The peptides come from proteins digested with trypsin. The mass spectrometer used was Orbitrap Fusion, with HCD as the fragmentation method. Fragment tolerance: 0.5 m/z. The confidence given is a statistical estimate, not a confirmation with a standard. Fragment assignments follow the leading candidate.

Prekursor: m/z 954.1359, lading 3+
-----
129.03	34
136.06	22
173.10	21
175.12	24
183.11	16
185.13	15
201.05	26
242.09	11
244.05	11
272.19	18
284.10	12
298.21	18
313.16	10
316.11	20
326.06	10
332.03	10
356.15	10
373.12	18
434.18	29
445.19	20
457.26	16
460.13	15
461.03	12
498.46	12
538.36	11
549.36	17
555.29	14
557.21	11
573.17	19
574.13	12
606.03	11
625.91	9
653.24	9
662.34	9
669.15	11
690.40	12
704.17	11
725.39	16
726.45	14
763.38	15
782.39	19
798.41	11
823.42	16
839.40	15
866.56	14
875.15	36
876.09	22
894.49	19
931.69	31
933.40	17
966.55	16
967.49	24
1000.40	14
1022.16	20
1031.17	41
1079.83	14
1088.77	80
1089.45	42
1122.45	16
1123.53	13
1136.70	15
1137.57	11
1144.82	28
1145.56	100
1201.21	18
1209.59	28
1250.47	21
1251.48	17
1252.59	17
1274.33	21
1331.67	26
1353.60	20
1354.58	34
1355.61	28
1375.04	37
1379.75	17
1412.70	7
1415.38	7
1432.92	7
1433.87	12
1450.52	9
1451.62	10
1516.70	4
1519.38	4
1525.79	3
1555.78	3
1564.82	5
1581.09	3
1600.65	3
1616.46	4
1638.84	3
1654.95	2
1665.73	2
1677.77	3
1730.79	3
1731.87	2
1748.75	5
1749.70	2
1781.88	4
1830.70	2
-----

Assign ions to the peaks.
175.12 y1 +R
434.18 y3 +QM
549.36 y4 +D
662.34 y5 +L
763.38 y6 +T
894.49 y7 +M
1122.45 y9 +NN
1250.47 y10 +Q
625.91 y10(2+)
725.39 y12(2+) +AK
782.39 y13(2+) +I
839.40 y14(2+) +N
966.55 y17(2+) +AIA
1144.82 y20(2+) +LDQ
201.05 b2 +IS
316.11 b3 +D
445.19 b4 +E
573.17 b5 +Q
1000.40 b9
1730.79 y15-NH3
183.11 b2-H2O
555.29 b5-H2O
173.10 a2
1123.53 y9+i
1251.48 y10+i
1731.87 y15-NH3+i

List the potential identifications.
* ISDEQLDQAIANIAKQNNMTLDQMR, firm